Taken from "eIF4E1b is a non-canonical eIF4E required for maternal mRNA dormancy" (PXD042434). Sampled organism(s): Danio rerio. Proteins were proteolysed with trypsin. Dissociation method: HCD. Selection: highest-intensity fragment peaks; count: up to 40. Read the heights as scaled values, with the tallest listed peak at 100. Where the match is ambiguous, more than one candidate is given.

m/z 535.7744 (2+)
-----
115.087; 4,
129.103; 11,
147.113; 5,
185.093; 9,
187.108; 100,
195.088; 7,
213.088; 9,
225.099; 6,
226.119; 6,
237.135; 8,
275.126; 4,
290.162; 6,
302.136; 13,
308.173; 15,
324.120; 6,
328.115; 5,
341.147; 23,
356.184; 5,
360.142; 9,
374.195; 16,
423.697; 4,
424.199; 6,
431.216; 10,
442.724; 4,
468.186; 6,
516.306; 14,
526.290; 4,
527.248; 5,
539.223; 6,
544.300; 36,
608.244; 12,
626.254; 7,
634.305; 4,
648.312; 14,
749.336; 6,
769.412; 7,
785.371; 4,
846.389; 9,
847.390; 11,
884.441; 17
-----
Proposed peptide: VHHGLPQDPA (almost certain)
Mods: none
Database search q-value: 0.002
Termini: one end was not made by the enzyme
Residues whose order the peaks leave open: V1-H2, P6-Q7, P9-A10
Fragment ions:
  185.093 internal DP-CO
  187.108 y(2)
  195.088 internal HG
  213.088 internal DP
  226.119 internal PQ
  237.135 b(2)
  275.126 internal HH
  302.136 y(3)
  308.173 internal HGL
  341.147 internal PQD
  356.184 b(3)-H2O
  374.195 b(3)
  431.216 b(4)
  442.724 b(8) 2+
  516.306 a(5)
  526.290 b(5)-H2O
  527.248 y(5)
  544.300 b(5)
  769.412 b(7)
  884.441 b(8)